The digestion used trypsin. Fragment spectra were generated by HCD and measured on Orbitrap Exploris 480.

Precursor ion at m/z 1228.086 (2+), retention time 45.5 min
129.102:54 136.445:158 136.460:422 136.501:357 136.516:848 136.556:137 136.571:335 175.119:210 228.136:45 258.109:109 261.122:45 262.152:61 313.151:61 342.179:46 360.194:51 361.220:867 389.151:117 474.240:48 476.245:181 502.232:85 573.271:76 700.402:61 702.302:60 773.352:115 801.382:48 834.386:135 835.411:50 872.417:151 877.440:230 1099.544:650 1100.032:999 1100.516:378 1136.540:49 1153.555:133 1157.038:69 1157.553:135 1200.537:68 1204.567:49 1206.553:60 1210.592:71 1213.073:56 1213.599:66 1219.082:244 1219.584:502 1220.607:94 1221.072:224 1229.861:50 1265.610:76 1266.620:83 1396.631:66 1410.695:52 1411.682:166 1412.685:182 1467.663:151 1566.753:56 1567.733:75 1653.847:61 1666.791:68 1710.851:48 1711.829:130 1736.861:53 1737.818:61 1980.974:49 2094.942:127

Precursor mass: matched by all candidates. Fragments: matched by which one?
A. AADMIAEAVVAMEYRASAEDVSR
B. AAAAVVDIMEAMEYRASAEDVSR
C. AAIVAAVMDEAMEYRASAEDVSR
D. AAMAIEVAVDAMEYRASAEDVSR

Candidate A: AADMIAEAVVAMEYRASAEDVSR.

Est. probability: 99%
Peak assignments: 175.119 (y1), 258.109 (b3), 262.152 (y2), 361.220 (y3), 389.151 (b4), 474.240 (a5), 476.245 (y4), 502.232 (b5), 573.271 (b6), 702.302 (b7), 773.352 (b8), 834.386 (y8), 872.417 (b9), 877.440 (y16^2), 1099.544 (y20^2), 1136.540 (y10-NH3), 1153.555 (y10), 1157.038 (y21^2), 1219.082 (p-H2O^2), 1219.584 (p-NH3^2), 1396.631 (y12-NH3), 1467.663 (y13-NH3), 1566.753 (y14-NH3), 1736.861 (y16-NH3), 2094.942 (b20)